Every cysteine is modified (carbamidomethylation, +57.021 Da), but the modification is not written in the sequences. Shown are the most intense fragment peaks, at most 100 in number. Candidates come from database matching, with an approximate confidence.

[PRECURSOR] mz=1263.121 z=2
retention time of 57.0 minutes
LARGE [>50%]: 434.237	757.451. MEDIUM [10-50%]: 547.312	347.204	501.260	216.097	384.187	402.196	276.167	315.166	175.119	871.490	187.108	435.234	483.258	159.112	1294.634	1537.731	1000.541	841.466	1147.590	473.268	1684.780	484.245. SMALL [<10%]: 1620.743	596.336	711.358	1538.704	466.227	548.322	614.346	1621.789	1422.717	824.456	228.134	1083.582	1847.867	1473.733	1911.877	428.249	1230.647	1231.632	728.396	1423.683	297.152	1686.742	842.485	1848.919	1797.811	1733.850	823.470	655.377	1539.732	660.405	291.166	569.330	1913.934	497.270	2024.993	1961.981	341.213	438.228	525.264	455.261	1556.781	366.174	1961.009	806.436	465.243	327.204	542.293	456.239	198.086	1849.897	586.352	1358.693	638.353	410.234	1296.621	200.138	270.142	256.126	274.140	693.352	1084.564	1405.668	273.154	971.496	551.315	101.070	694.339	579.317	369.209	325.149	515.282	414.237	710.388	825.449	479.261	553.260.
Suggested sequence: SVSQVLNLM[Oxidation]DQFM[Oxidation]ENPLLSATR (very high, 99%)
Share of listed intensity explained: 77%
Bond coverage: 20 of 21
Taxon: Arabidopsis thaliana
Fragment matches: 101.070 (imm(Q)), 159.112 (a_2), 175.119 (y_1), 187.108 (b_2), 198.086 (int SQ-H2O), 200.138 (int QV-CO), 216.097 (int SQ), 228.134 (int QV), 256.126 (b_3-H2O), 274.140 (b_3), 276.167 (y_2), 315.166 (int VSQ), 327.204 (int VLN), 347.204 (y_3), 384.187 (b_4-H2O), 402.196 (b_4), 414.237 (int VSQV), 428.249 (int SQVL), 434.237 (y_4), 455.261 (int QVLN), 473.268 (a_5), 483.258 (b_5-H2O), 484.245 (b_5-NH3), 501.260 (b_5), 547.312 (y_5), 586.352 (a_6), 596.336 (b_6-H2O), 614.346 (b_6), 660.405 (y_6), 710.388 (b_7-H2O), 711.358 (b_7-NH3), 728.396 (b_7), 757.451 (y_7), 823.470 (b_8-H2O), 824.456 (b_8-NH3), 841.466 (b_8), 871.490 (y_8), 971.496 (b_9-NH3), 1000.541 (y_9), 1083.582 (y_10-CH4SO), 1147.590 (y_10), 1230.647 (y_11-CH4SO), 1294.634 (y_11), 1405.668 (y_12-NH3), 1422.717 (y_12), 1473.733 (y_13-CH4SO), 1537.731 (y_13), 1684.780 (y_14), 1733.850 (y_15-CH4SO), 1911.877 (y_16), 2024.993 (y_17)

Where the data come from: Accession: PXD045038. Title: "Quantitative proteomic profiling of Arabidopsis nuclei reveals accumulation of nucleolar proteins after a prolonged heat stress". Species of origin: Arabidopsis thaliana. Conditions of this sample: strain: Col-0; material: seedling nuclei; time: 15-day-old seedlings; medium: MS medium with 1% sucrose; extract: nuclear protein extract. Proteins were subjected to digestion with trypsin. Mass spectrometer: Q Exactive Plus.